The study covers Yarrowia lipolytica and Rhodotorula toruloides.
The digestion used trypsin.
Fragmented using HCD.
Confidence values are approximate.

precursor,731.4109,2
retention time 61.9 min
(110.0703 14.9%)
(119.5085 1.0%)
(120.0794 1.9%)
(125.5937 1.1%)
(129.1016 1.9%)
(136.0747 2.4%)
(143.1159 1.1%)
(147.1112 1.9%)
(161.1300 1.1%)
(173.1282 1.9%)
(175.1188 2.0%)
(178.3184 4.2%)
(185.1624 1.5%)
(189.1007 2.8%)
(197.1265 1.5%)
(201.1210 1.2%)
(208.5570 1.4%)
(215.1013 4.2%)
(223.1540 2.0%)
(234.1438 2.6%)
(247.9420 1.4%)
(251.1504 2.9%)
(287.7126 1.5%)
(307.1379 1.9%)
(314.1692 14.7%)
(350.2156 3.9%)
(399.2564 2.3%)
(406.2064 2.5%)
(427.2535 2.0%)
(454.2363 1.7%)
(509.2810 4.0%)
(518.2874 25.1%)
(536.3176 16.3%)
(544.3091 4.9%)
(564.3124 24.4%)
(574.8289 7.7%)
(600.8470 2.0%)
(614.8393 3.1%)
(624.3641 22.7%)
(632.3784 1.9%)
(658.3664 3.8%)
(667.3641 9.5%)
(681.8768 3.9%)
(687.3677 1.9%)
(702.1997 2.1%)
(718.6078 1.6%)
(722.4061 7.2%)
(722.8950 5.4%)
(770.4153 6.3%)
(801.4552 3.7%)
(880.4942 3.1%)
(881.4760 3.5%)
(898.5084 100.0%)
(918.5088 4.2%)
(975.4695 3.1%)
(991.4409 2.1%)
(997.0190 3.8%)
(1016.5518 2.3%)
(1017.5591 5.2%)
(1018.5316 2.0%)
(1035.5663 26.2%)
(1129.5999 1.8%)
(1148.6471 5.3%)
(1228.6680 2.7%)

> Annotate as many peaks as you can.
147.1112 is y1 +K, 234.1438 is y2 +S, 544.3091 is y5 +PNV, 801.4552 is y7 +TR, 898.5084 is y8 +P, 1035.5663 is y9 +H, 518.2874 is y9++, 1148.6471 is y10 +L, 574.8289 is y10++, 624.3641 is y11++ +V, 681.8768 is y12++ +D, 215.1013 is b2 +VD, 314.1692 is b3 +V, 427.2535 is b4 +L, 564.3124 is b5 +H, 918.5088 is b8 +PTR, 1129.5999 is b10 +PN, 1228.6680 is b11 +V, 614.8393 is b11++, 658.3664 is b12++ +S, 129.1016 is y1-H2O, 880.4942 is y8-H2O, 881.4760 is y8-NH3, 1017.5591 is y9-H2O, 1018.5316 is y9-NH3, 509.2810 is y9-H2O++, 399.2564 is a4, 536.3176 is a5, 722.4061 is precursor-H2O++, 722.8950 is precursor-NH3++, 223.1540 is int LH-CO, 251.1504 is int LH, 350.2156 is int VLH, 110.0703 is immonium H

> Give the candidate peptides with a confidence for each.
VDVLHPTRPNVSK (99%)

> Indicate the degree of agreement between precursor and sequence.
Error in ppm: -1.9 (calculated m/z 731.4123).

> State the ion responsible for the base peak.
That peak, m/z 898.5084, is y8: the last 8 residues (PTRPNVSK), charge 1+.

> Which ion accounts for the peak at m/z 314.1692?
The signal at m/z 314.1692 is annotated b3: the first 3 residues (VDV), charge 1+.

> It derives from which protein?
37S ribosomal protein s24 (Rt10032_c12g4925, A0A511KKK5, Rhodotorula toruloides), residues 253 to 265 (other genes whose proteins hold it: 2).